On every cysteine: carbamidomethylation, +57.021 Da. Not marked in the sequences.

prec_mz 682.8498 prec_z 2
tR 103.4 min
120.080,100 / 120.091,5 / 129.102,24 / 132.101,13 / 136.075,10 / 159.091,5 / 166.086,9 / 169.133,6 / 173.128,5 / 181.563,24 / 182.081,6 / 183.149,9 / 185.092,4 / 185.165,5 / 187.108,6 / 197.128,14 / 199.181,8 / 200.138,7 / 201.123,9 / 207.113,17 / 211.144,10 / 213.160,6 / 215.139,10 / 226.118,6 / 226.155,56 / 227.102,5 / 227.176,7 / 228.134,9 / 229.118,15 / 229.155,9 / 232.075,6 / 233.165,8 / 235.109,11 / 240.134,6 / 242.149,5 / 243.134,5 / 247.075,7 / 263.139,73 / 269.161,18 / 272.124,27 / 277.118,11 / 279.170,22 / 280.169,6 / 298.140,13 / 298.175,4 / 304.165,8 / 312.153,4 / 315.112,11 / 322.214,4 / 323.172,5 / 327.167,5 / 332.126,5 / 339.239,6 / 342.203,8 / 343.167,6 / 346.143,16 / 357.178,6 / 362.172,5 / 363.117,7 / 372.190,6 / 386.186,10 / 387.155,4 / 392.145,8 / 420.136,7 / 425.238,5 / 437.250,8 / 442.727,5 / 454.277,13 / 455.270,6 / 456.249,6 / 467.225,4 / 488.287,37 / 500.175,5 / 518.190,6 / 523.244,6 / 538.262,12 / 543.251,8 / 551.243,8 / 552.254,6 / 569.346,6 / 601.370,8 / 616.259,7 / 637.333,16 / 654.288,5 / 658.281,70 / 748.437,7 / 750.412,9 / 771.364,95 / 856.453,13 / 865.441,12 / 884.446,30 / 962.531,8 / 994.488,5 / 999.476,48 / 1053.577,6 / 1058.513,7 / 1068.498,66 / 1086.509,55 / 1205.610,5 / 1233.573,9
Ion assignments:
166.09: y1
263.14: y2
488.29: y4
601.37: y5
748.44: y6
962.53: y8
272.12: b3
518.19: b5
500.18: b5-H2O
339.24: IPK internal
346.14: DVM internal
362.17: DVF internal
120.08: imm(F)
Candidates, best first:
* GDVMDVFIPKPF, probability 99%
Modified residues: none
Chemical formula: C65H97N13O17S
Calculated mass: 1363.6846 Da
Precursor error: +0.3 ppm
Intensity explained: 22%
Protein: TAR DNA-binding protein 43 (TARDBP, Q13148)
Residues whose order the peaks leave open: G1-V3, P9-K10

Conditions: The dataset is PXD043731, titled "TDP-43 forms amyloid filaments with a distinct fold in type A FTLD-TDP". In terms of species, the sample is from Homo sapiens. enzyme=chymotrypsin. Spectra were recorded on Orbitrap Eclipse using HCD fragmentation.